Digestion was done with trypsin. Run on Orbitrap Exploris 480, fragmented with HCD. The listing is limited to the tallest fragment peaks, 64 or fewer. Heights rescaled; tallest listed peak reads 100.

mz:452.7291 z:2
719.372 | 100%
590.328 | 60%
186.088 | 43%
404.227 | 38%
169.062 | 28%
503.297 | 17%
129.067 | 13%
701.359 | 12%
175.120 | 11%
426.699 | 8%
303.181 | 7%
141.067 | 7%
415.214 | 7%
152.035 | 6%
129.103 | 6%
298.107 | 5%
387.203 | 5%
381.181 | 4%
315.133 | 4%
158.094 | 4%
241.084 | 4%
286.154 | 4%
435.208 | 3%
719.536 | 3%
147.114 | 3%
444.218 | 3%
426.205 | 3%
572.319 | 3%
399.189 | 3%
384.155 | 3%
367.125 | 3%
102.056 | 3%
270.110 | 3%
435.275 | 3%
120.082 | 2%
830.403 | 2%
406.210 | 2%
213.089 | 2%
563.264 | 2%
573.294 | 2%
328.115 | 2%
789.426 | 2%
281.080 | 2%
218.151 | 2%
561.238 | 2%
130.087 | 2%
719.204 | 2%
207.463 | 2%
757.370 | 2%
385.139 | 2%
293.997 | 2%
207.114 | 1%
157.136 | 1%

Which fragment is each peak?
* 175.120 = y1+ +R
* 303.181 = y2+ +Q
* 404.227 = y3+ +T
* 503.297 = y4+ +V
* 590.328 = y5+ +S
* 719.372 = y6+ +E
* 186.088 = b2+ +GQ
* 315.133 = b3+ +E
* 286.154 = y2-NH3+
* 387.203 = y3-NH3+
* 572.319 = y5-H2O+
* 573.294 = y5-NH3+
* 701.359 = y6-H2O+
* 830.403 = y7-NH3+
* 415.214 = y7-H2O++
* 169.062 = b2-NH3+
* 298.107 = b3-NH3+
* 384.155 = b4-H2O+
* 385.139 = b4-NH3+
* 158.094 = a2+
* 444.218 = parent-NH3++
* 102.056 = immonium E

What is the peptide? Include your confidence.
{"GQESVTQR": "99%"}